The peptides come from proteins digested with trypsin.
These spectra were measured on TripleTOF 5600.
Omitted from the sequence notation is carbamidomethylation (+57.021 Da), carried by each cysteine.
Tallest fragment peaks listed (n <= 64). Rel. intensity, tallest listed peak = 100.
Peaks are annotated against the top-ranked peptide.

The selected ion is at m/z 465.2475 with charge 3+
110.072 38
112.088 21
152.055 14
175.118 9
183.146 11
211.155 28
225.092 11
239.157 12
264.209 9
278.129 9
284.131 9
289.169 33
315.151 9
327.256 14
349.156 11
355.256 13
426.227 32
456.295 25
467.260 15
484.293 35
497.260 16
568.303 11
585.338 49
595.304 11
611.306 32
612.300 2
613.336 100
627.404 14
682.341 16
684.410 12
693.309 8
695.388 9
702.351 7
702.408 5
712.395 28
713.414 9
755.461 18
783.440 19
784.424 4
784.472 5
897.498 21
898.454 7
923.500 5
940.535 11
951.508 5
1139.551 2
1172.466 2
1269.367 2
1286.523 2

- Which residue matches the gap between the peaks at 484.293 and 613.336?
  The gap is 129.043, which matches glutamate (E), residue mass 129.043.

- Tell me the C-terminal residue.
  Arginine, R.

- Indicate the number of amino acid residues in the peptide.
  Length: 13 residues.

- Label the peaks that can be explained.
  - 175.12: y1 +R
- 289.17: y3 +GG
- 426.23: y4 +H
- 497.26: y5 +A
- 611.31: y6 +N
- 682.34: y7 +A
- 484.29: b4
- 613.34: b5 +E
- 712.40: b6 +V
- 783.44: b7 +A
- 897.50: b8 +N
- 467.26: b4-NH3
- 695.39: b6-NH3
- 951.51: b9-NH3
- 327.26: a3
- 456.30: a4
- 585.34: a5
- 684.41: a6
- 110.07: immonium H
- 112.09: immonium R-NH3

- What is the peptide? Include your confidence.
  RVVEEVANAHGGR, 0.99

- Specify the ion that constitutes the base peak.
  The annotation at m/z 613.336 is b5, which stands for the first 5 residues (RVVEE), charge 1+.

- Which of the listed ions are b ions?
  b4, b5, b6, b7 and b8.

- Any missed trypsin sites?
  Missed cleavage count: 1; located after R1.

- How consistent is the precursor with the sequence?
  By calculation the m/z is 465.2480, which means an error of -1.1 ppm.